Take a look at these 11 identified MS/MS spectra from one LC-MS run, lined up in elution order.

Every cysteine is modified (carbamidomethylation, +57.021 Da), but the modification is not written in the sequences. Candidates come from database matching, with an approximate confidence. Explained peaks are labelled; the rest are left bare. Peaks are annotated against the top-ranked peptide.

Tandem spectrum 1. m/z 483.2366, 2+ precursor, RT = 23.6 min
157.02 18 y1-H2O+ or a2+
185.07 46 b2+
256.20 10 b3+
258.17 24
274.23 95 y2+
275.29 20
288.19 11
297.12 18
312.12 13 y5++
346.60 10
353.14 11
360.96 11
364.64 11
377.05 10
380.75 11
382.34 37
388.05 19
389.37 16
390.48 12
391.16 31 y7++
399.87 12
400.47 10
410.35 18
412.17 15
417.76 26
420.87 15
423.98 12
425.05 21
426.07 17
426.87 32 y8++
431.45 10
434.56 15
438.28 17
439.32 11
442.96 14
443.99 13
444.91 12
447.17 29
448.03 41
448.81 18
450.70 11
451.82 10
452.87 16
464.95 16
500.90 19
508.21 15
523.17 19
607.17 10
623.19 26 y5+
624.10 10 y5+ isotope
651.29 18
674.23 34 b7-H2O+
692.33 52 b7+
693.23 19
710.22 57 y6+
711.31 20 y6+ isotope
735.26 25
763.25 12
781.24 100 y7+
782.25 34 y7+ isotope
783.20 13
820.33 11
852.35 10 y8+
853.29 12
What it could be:
  LAASM[Oxidation]SDVR	99%
Elemental formula: C38H68N12O15S | Calculated mass: 964.4648 Da | Precursor mass error: -6.3 ppm | Protein: Methyl-accepting chemotaxis transducer (PP_2310, Q88KI0) | Measured neutral mass: 964.459 Da | Order not fixed by the main ion series: M5-D7, V8-R9

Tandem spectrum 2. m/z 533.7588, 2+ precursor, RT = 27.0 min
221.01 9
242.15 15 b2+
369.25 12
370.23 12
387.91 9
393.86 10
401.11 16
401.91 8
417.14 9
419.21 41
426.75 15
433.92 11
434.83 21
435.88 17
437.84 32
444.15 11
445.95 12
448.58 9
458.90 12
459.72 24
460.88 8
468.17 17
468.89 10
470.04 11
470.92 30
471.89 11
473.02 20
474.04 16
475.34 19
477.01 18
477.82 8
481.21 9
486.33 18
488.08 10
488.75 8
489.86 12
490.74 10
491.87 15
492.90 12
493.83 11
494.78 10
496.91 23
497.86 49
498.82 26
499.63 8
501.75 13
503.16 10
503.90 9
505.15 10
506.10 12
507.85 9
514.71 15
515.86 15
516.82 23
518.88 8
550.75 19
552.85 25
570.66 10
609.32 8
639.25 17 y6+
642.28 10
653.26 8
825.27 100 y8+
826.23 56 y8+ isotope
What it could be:
  IQGEFNSSGK	90%
Elemental formula: C45H71N13O17 | Calculated mass: 1065.5091 Da | Precursor mass error: -5.7 ppm | Protein: Catalase-peroxidase (katG, Q88GQ0) | Measured neutral mass: 1065.503 Da | Order not fixed by the main ion series: I1-Q2, G3-E4, F5-K10

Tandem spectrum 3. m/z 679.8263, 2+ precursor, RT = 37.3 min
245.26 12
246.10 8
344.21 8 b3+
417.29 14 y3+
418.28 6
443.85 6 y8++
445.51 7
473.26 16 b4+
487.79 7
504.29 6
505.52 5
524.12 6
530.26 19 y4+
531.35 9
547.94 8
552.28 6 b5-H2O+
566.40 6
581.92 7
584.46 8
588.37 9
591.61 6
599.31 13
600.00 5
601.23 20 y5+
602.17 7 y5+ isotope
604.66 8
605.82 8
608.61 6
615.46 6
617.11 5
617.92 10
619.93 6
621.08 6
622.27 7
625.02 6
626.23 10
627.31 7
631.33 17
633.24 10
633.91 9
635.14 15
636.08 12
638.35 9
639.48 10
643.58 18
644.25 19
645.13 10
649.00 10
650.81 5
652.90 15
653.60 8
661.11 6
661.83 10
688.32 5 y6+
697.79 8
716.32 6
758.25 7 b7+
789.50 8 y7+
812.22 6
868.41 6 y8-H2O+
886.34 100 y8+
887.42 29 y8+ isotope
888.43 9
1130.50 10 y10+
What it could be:
  LDDEPTSALQNR	99%
Elemental formula: C55H91N17O23 | Calculated mass: 1357.6474 Da | Precursor mass error: -6.9 ppm | Protein: TonB-dependent receptor (PP_4171, Q88FC7) | Measured neutral mass: 1357.638 Da | Order not fixed by the main ion series: L1-D2, Q10-R12

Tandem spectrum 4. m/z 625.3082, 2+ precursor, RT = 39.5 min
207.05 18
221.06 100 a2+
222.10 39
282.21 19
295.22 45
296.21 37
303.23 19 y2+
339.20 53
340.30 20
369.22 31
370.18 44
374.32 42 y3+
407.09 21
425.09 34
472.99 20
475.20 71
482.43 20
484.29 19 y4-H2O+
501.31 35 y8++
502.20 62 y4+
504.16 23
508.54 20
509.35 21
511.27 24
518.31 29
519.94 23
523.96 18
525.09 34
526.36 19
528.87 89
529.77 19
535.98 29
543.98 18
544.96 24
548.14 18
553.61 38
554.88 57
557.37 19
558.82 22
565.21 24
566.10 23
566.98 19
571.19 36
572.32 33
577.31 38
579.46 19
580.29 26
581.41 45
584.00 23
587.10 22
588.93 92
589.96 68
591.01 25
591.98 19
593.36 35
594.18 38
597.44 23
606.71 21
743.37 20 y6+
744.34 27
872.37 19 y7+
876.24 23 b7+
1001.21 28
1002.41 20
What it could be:
  TFEEQLQAQR	90%
Elemental formula: C53H84N16O19 | Calculated mass: 1248.6099 Da | Precursor mass error: -6.4 ppm | Protein: Probable efflux pump outer membrane protein TtgC (ttgC, Q88N32) | Measured neutral mass: 1248.602 Da | Order not fixed by the main ion series: T1-F2, Q5-L6, Q9-R10

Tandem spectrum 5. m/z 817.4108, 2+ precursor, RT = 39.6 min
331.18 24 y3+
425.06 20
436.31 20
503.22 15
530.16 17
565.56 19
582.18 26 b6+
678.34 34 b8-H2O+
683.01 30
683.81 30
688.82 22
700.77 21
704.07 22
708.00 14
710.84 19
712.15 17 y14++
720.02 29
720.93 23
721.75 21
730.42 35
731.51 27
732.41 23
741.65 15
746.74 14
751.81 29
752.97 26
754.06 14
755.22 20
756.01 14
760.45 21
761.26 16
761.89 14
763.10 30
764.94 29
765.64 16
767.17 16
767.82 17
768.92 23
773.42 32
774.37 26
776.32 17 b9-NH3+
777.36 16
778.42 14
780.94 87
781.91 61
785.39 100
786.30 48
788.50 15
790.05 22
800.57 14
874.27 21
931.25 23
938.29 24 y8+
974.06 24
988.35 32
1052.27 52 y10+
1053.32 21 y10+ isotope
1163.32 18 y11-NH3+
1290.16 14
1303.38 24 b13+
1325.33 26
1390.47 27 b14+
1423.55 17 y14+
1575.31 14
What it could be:
  LPVGSQGGPM[Oxidation]TYVSPK	90%
Elemental formula: C72H116N18O23S | Calculated mass: 1632.8181 Da | Precursor mass error: -6.8 ppm | Protein: Quinate dehydrogenase (Quinone) (quiA, Q88GZ6) | Measured neutral mass: 1632.807 Da | Order not fixed by the main ion series: L1-P2, V3-Q6, P9-V13, P15-K16

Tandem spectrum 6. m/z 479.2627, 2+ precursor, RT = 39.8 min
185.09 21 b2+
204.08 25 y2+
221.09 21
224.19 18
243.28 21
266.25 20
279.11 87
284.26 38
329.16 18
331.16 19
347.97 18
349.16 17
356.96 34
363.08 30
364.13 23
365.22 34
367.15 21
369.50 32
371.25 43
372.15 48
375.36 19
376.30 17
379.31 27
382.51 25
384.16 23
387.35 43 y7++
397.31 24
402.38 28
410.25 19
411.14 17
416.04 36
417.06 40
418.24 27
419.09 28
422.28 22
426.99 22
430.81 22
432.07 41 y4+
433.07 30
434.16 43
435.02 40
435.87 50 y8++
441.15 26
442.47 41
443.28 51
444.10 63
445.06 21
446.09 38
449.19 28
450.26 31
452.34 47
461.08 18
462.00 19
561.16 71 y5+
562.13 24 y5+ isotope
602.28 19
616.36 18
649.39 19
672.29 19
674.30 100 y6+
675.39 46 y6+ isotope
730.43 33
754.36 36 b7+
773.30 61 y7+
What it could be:
  SPVIELDGK	99%
Elemental formula: C42H72N10O15 | Calculated mass: 956.5179 Da | Precursor mass error: -7.3 ppm | Protein: Glutathione S-transferase family protein (PP_2474, Q88K19) | Measured neutral mass: 956.511 Da | Order not fixed by the main ion series: L6-D7, G8-K9

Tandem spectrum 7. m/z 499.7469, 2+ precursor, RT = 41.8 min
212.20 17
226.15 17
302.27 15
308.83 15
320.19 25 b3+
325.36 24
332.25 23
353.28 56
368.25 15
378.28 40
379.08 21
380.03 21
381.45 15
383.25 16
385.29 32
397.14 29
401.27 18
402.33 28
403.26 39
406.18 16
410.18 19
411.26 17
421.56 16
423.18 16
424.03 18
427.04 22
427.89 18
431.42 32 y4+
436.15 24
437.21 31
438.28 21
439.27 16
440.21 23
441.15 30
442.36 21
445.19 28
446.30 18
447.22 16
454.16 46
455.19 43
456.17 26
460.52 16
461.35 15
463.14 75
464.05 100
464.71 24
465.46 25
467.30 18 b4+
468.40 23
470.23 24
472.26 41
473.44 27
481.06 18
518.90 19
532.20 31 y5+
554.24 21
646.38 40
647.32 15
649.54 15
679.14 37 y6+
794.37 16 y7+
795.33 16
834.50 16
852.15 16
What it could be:
  FGDFTAVNK	90%
Elemental formula: C46H67N11O14 | Calculated mass: 997.4869 Da | Precursor mass error: -7.7 ppm | Protein: Ribosome-associated ATPase (rbbA, Q88CH4) | Measured neutral mass: 997.479 Da | Order not fixed by the main ion series: F1-G2, A6-K9

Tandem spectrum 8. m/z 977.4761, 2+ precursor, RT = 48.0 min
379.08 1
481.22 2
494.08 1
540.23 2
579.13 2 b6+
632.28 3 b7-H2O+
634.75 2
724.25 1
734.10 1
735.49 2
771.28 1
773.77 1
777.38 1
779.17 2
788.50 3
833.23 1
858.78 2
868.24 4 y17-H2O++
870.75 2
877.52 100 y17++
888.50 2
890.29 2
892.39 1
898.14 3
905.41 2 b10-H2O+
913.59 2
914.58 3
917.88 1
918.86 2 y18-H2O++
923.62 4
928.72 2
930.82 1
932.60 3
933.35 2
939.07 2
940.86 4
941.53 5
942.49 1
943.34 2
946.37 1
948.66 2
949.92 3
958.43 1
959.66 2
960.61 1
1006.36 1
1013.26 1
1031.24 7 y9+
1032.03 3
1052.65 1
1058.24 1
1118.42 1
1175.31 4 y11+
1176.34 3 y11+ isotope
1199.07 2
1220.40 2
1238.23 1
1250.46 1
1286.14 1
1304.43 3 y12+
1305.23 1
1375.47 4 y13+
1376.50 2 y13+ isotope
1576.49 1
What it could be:
  VTPPALAEGSPAELDQACK	90%
Elemental formula: C83H136N22O30S | Calculated mass: 1952.9513 Da | Precursor mass error: -7.0 ppm | Protein: Outer membrane efflux protein (PP_0805, Q88PP3) | Measured neutral mass: 1952.938 Da | Order not fixed by the main ion series: V1-T2, P3-L6, G9-S10, P11-K19

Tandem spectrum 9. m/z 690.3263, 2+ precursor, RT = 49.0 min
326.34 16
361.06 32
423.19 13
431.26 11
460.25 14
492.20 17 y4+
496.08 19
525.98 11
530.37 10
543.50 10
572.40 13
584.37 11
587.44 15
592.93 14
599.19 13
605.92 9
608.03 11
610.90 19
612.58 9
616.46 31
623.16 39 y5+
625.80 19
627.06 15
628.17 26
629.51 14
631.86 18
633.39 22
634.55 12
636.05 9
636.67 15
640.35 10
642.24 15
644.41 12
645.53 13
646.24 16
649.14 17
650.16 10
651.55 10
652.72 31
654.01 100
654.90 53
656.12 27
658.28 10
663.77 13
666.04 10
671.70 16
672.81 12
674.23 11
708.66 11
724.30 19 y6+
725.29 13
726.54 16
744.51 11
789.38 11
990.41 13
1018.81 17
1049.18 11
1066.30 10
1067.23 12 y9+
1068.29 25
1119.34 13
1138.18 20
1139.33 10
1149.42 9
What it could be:
  AGLADDLTMTM[Oxidation]PK	85%
  AGLADDLTM[Oxidation]TMPK	10%
Same sequence; the site is what is uncertain.
Elemental formula: C57H98N14O21S2 | Calculated mass: 1378.6472 Da | Precursor mass error: -6.7 ppm | Protein: serine-type D-Ala-D-Ala carboxypeptidase (dacA, Q88DM2) | Measured neutral mass: 1378.638 Da | Order not fixed by the main ion series: A1-A4, D5-L7, T10-K13

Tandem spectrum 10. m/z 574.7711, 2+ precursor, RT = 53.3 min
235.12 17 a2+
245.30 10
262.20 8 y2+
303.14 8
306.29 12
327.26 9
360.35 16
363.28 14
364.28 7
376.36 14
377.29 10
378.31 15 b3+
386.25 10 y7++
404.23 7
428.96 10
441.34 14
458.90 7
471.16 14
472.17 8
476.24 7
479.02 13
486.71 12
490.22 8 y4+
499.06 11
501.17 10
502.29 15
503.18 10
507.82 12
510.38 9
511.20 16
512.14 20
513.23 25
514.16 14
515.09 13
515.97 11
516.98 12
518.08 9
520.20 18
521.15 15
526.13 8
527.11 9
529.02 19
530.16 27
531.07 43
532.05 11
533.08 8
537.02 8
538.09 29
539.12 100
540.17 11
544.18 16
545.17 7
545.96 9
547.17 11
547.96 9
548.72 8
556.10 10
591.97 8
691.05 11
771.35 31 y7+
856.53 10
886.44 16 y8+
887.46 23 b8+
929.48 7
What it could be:
  DFDPALLDDK	99%
Elemental formula: C51H77N11O19 | Calculated mass: 1147.5397 Da | Precursor mass error: -10.5 ppm | Protein: Periplasmic chaperone PpiD (PP_2304, Q88KI6) | Measured neutral mass: 1147.528 Da | Order not fixed by the main ion series: D1-F2, P4-L6, L7-D8, D9-K10

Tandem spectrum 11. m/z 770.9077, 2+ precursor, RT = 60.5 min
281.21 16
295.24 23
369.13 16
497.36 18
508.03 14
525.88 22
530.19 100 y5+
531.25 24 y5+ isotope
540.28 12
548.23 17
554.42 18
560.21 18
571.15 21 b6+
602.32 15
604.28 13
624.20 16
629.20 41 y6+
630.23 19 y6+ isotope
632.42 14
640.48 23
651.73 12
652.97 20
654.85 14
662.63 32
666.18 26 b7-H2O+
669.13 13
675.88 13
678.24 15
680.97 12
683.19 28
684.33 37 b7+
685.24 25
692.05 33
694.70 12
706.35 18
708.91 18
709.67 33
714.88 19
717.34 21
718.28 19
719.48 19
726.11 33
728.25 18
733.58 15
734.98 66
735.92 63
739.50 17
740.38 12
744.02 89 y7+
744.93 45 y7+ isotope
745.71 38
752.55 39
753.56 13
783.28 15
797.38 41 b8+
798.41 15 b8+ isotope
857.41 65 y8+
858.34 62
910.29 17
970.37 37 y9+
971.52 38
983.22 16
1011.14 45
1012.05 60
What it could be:
  DGADVLLLDVPQASK	90%
Elemental formula: C67H113N17O24 | Calculated mass: 1539.8144 Da | Precursor mass error: -8.8 ppm | Protein: 3-oxoacyl-(Acyl-carrier-protein) reductase (PP_0581, Q88QB3) | Measured neutral mass: 1539.801 Da | Order not fixed by the main ion series: D1-L6, P11-K15

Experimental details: Species sampled: Pseudomonas putida KT2440. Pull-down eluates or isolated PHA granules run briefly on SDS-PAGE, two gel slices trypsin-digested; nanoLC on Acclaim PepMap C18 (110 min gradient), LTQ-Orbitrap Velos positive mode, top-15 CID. Sample conditions: strain: KT2440; material: PHA granules; medium: M63 nitrogen-limited minimal medium with 15 mM sodium octanoate; time: 24 hours; extract: glycerol gradient granule isolation. Digestion protease: trypsin. Spectra from LTQ Orbitrap Velos, fragmentation method CID. Fragment masses are of low resolution, good to about 0.5 m/z.